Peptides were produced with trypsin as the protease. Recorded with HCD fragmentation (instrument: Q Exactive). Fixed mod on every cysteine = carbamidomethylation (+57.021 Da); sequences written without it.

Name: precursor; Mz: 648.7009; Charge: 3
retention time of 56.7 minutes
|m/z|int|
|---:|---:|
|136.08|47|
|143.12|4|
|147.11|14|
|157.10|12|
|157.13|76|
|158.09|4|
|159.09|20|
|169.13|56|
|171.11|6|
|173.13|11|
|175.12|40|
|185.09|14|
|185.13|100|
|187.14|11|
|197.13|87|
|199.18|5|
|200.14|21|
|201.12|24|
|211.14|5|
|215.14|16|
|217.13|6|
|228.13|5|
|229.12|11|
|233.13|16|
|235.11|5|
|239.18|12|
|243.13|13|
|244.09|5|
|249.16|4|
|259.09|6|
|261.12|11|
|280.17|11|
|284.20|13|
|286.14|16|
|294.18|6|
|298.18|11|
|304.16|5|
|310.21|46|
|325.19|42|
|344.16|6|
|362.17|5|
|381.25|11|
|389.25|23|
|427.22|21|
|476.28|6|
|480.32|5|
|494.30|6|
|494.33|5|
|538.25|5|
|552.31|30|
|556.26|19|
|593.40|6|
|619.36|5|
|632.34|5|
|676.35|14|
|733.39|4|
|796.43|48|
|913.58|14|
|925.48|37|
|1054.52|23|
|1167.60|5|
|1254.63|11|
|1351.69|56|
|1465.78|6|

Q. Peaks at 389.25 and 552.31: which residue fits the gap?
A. The gap comes to 163.06. The residue that fits is tyrosine (Y), residue mass 163.06.

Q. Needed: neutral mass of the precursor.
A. 1943.081 Da, from (m/z − 1.00728) × 3.

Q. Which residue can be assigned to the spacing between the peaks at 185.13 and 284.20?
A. Spacing 99.07 -> valine (V), residue mass 99.07.

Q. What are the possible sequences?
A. {"ALVPVLPSLEEFPYTIR": "almost certain"}

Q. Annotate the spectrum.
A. 185.13: b2, 197.13: int. VP, 157.13: a2, 1351.69: y11, 169.13: int. VP-CO, 796.43: y6, 136.08: Y immonium, 310.21: int. LVP, 325.19: y5++, 175.12: y1, 925.48: y7, 552.31: y4, 201.12: int. SL, 389.25: y3, 1054.52: y8, 427.22: int. PSLE, 556.26: int. PSLEE, 233.13: int. PY-CO, 215.14: int. TI, 185.09: int. PS, 676.35: y11++, 243.13: int. LE, 284.20: b3, 157.10: int. PS-CO, 381.25: b4, 187.14: int. TI-CO, 1254.63: y10, 298.18: int. LPS, 173.13: int. SL-CO, 280.17: int. LPS-H2O, 261.12: int. PY, 344.16: int. PYT-H2O, 259.09: int. EE, 593.40: b6, 494.30: int. PVLPS, 1167.60: y9, 211.14: int. LP, 362.17: int. PYT, 480.32: b5, 632.34: y5-NH3, 158.09: y1-NH3

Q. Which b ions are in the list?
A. b2, b3, b4, b5 and b6.

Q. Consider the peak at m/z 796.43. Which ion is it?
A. m/z 796.43 is identified as y6, representing the last 6 residues (FPYTIR), charge 1+.